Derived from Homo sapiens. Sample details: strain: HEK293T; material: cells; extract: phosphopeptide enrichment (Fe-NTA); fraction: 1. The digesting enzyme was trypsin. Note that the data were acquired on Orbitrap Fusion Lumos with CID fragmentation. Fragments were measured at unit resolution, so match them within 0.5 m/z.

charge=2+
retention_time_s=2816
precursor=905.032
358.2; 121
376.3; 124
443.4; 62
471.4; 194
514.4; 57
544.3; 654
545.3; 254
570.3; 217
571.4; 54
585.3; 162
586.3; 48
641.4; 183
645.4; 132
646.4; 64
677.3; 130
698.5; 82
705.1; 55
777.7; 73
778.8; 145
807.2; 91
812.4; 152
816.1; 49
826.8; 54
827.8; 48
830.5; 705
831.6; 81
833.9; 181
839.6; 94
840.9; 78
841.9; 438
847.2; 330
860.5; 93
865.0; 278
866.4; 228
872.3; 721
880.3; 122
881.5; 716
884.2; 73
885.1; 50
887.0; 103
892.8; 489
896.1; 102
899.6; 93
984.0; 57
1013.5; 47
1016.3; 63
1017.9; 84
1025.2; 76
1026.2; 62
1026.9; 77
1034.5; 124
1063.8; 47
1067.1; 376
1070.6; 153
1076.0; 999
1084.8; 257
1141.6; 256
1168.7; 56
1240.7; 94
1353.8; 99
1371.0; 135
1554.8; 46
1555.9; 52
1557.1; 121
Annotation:
376.3: y1
830.5: y3
1168.7: y6
585.3: y6^2+
471.4: b2
570.3: b3
641.4: b4
698.5: b5
812.4: b6
899.6: y4-H3PO4
1013.5: y5-H3PO4
1070.6: y6-H3PO4
1141.6: y7-H3PO4
1240.7: y8-H3PO4
1353.8: y9-H3PO4
881.5: b7-H3PO4
443.4: a2
358.2: b1 or y1-H2O
896.1: parent-H2O^2+
831.6: y3 iso1
Plausible peptides:
1. [TMT6plex]-QLVAGNS[Phospho]PK[TMT6plex]K[TMT6plex], high
Calculated monoisotopic mass: 1808.0530 Da | Share of listed intensity explained: 32% | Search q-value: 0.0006 | From protein: Ribosomal RNA processing protein 36 homolog (RRP36, Q96EU6) | Residues whose order the peaks leave open: Q1-L2, P8-K9